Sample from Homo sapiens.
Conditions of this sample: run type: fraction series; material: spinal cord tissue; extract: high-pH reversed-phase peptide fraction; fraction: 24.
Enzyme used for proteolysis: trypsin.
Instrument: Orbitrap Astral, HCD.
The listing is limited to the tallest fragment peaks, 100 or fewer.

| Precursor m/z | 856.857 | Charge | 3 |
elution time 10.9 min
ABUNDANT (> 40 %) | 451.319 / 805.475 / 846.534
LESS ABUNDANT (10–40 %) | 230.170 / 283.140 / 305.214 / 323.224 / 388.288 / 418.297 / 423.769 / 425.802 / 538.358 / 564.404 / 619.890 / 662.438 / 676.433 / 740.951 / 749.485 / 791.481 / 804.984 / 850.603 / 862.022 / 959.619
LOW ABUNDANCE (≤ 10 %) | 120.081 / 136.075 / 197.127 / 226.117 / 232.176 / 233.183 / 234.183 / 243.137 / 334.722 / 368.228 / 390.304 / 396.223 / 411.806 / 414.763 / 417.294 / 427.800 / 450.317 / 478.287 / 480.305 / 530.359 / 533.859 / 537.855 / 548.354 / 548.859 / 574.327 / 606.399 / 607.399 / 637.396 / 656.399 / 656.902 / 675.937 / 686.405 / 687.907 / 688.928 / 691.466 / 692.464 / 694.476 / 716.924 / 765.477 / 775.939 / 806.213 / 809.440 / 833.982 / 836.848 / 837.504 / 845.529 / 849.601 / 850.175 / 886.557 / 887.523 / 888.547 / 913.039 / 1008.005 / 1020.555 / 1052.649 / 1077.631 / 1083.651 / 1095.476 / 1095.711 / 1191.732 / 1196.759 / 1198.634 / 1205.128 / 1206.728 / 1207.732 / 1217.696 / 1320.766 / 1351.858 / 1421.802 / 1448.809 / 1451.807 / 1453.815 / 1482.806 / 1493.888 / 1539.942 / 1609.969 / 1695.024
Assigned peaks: 805.475 b8++; 846.534 y5+; 451.319 y1+; 619.890 b5++; 740.951 b7++; 862.022 b9++; 850.603 b2+; 283.140 internal-PGQ; 564.404 y2+; 305.214 cleaved tag; 538.358 b4++; 676.433 b6++; 425.802 b2++; 423.769 y5++; 749.485 y4+; 959.619 y6+; 418.297 b1+; 390.304 a1+; 692.464 y3+; 1217.696 y8+; 417.294 b2-NH3++; 396.223 internal-LPGQ; 226.117 internal-PQ; 656.902 y9-H2O++; 530.359 internal-K(+304.21)P; 1351.858 b6+; 136.075 imm. Y; 480.305 y6++
Best hit: (+304.21)-LK(+304.21)PQYLEELPGQLK(+304.21)
Reliability: very high
Mods: a TMTpro tag on the N-terminus, a TMTpro tag on K2 and a TMTpro tag on K14; Monoisotopic mass: 2567.5508 Da; Explained intensity: 61%; Protein match: Glutathione S-transferase Mu 3 (GSTM3, P21266); Residues: 127-140; Taxon: Homo sapiens